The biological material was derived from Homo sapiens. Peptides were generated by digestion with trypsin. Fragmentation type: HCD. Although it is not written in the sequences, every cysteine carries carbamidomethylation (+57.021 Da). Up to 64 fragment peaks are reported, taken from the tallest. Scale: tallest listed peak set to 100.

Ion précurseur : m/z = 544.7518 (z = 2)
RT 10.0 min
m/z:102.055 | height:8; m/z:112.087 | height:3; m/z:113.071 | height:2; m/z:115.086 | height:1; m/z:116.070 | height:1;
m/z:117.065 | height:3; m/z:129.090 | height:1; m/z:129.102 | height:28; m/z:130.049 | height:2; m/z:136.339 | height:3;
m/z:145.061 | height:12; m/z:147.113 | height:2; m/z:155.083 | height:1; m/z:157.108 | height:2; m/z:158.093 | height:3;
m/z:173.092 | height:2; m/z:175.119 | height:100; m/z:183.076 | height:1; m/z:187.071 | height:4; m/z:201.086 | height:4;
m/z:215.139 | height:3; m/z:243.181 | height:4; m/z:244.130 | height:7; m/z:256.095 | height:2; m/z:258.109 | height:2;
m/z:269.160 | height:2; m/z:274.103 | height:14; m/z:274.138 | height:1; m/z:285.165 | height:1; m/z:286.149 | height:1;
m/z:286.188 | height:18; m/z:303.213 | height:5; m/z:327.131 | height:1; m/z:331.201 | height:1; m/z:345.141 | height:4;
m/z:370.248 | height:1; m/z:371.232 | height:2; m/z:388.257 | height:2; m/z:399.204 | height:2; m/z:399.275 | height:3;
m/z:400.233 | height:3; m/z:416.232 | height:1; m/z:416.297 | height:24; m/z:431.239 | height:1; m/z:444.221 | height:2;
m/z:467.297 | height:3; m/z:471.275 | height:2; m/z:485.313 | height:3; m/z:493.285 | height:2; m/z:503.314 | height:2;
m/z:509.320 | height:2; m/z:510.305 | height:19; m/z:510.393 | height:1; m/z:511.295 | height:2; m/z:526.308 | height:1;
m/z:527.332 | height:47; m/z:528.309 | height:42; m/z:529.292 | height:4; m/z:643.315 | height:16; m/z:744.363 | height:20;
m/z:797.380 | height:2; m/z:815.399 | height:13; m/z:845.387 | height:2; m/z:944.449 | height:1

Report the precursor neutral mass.
Neutral mass = 2 × (m/z − 1.00728) = 1087.489 Da.

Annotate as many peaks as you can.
[(244.130, "y2 +PQ"), (400.233, "y3 +R"), (471.275, "y4 +A"), (643.315, "y6 +DG"), (744.363, "y7 +T"), (815.399, "y8 +A"), (944.449, "y9 +E"), (145.061, "b2 +SG"), (274.103, "b3 +E"), (345.141, "b4 +A"), (845.387, "b9"), (130.049, "y1-NH3"), (797.380, "y8-H2O"), (399.204, "y8-H2O²⁺"), (256.095, "b3-H2O"), (327.131, "b4-H2O"), (117.065, "a2"), (258.109, "int(GEA)"), (102.055, "immonium E"), (112.087, "immonium R-NH3")]

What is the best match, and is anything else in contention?
1. SGEATDGARPQ, probability 99%

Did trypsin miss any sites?
No, none.